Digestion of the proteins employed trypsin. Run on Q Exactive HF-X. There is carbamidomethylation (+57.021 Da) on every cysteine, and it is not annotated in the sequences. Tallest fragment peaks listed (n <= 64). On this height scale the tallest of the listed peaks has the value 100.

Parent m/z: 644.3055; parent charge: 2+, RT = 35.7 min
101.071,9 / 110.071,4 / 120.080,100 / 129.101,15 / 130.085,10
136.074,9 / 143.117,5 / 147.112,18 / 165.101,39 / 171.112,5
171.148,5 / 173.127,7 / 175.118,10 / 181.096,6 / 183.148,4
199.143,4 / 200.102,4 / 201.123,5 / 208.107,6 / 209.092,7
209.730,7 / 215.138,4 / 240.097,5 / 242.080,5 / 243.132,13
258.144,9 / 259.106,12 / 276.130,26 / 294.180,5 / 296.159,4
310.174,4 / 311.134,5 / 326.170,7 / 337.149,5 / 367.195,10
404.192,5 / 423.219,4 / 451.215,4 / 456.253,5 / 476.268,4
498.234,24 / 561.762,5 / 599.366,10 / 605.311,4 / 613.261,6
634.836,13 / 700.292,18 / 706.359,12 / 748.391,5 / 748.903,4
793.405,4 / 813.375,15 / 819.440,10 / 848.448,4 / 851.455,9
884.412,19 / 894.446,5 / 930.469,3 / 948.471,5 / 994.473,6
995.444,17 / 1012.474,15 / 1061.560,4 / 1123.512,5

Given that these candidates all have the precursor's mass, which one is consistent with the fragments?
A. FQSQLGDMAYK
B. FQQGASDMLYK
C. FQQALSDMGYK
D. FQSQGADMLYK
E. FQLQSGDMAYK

Answer: C

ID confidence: 0.99
Identified fragments:
101.07,imm Q
120.08,imm F
129.10,y1-H2O+
130.09,y1-NH3+
136.07,imm Y
147.11,y1+
173.13,internal LS-CO
200.10,internal QA
201.12,internal LS
259.11,b2-NH3+
276.13,b2+
310.17,y2+
367.20,y3+
404.19,b3+
498.23,y4+
561.76,y10-H2O++
613.26,y5+
700.29,y6+
813.38,y7+
884.41,y8+
995.44,y9-NH3+
1012.47,y9+
Looks chimeric with: QPLELTETVEK, 2+, precursor 643.85. Ions: y4+ 476.27, y5+ 605.31, y6+ 706.36, y7+ 819.44, y9+ 1061.56